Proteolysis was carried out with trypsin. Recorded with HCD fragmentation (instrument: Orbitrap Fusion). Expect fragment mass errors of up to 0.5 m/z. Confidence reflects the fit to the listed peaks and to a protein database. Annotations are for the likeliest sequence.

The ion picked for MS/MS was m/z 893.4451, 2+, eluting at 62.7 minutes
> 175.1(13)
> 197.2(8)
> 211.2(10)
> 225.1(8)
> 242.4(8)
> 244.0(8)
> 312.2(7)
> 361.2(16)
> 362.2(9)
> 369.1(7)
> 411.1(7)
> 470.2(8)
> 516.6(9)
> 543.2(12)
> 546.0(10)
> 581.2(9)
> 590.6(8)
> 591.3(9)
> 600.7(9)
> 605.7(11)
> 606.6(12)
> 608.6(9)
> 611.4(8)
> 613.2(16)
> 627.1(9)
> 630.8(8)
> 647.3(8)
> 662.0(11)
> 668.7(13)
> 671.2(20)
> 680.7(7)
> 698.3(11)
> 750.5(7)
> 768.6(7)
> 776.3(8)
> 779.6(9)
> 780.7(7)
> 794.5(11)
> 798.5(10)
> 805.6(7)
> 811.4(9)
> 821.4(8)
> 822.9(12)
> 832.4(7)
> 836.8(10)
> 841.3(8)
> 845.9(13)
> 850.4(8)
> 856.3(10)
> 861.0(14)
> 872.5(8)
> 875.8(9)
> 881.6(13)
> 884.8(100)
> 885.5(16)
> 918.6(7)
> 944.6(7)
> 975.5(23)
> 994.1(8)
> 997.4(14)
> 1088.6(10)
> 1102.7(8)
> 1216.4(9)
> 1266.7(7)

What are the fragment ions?
175.1 y_1 +R
361.2 y_3 +VS
591.3 y_5 +ET
805.6 y_7 +TI
918.6 y_8 +L
975.5 y_9 +G
1088.6 y_10 +L
244.0 b_2 +QD
698.3 b_6
811.4 b_7 +L
543.2 b_5-18
884.8 precursor-18(2+)

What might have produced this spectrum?
QDMADHLGLTIETVSR (99%)

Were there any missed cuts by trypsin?
None present.

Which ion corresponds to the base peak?
What appears at m/z 884.8 is precursor-18(2+), namely the whole peptide after loss of water.